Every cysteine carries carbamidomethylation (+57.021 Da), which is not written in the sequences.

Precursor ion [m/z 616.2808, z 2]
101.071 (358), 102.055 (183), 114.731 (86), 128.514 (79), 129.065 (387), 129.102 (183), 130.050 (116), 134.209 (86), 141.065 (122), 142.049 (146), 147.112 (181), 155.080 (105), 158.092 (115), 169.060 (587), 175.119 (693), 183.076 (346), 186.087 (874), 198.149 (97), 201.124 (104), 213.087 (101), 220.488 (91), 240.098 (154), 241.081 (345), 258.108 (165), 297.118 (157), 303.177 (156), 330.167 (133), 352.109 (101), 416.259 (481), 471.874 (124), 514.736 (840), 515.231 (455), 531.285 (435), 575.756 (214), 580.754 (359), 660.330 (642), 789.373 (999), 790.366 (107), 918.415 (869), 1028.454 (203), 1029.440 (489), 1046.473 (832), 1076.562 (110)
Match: GQQEEEDLQR
P(correct): 99%
Chemical formula: C48H78N16O22 | Precursor error: -0.5 ppm | Backbone bonds with an ion: 8 of 9 | Source protein: Ankyrin repeat domain-containing protein 13D (ANKRD13D, Q6ZTN6) | Protein positions: 587-596 | Protein's organism: Homo sapiens | Precursor neutral mass: 1230.547 Da | Stretches of unproven order: G1-Q2
Peak assignments:
imm Q	101.071
imm E	102.055
a2+	158.092
b2-NH3+	169.060
y1+	175.119
b2+	186.087
int QE-H2O	240.098
int QE	258.108
b3-NH3+	297.118
y2+	303.177
y3+	416.259
y8-H2O++	514.736
y8-NH3++	515.231
y4+	531.285
y5+	660.330
y6+	789.373
y7+	918.415
y8-H2O+	1028.454
y8-NH3+	1029.440
y8+	1046.473

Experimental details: Source organism: Homo sapiens. Cleavage enzyme: trypsin. The spectra were recorded with HCD fragmentation.